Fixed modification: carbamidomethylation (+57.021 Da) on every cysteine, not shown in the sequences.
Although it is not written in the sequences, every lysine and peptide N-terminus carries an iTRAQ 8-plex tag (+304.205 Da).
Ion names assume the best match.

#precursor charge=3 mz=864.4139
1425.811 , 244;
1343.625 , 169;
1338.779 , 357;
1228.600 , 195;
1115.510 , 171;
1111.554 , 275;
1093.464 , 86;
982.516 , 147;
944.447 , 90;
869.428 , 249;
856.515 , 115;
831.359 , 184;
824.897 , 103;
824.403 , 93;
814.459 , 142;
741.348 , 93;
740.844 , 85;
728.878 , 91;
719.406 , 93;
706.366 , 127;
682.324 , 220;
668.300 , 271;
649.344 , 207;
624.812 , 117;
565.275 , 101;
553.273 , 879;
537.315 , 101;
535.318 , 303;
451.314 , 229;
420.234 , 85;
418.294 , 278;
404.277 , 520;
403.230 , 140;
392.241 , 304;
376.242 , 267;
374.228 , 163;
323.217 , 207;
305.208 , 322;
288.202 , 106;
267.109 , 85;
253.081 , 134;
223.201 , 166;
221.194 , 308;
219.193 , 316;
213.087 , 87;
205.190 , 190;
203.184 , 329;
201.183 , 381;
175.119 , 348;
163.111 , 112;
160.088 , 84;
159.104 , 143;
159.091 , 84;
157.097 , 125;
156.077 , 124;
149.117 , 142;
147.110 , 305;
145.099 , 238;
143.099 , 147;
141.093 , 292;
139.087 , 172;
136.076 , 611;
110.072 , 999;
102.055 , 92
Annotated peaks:
  110.072 immonium H
  553.273 y5
  136.076 immonium Y
  175.119 y1
  1111.554 b8
  668.300 y6
  869.428 b6
  682.324 b10(2+)
  649.344 b4
  1228.600 y11
  831.359 y7
  1115.510 y10
  1343.625 y12
  982.516 b7
  706.366 b5
  624.812 b9(2+)
  741.348 y13(2+) iso1
  824.403 b13(2+)
  102.055 immonium E
  944.447 y8
  740.844 y13(2+)
Peptide candidates:
- ATGDGYLEHN[Deamidated]LGNIYN[Deamidated]SAYGR 99%
Modified residues: deamidation on N10 and deamidation on N16 | Calculated monoisotopic mass: 2590.2243 Da | Mass error: -1.7 ppm | Matched intensity: 40% | Bonds covered: 13 of 20 | From protein: Protein containing Polysaccharide lyase family 8, central (C7M84_023750, A0A423U2Y7) | Location: 105-125 | Residues the ladder does not order: A1-D4, G12-N13, S17-G20

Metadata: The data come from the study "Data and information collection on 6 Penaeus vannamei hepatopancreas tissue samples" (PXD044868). The sample originates from Penaeus vannamei. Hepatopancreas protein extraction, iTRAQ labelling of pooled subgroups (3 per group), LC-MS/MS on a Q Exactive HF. Digestion enzyme: trypsin. Instrument of acquisition: Q Exactive HF.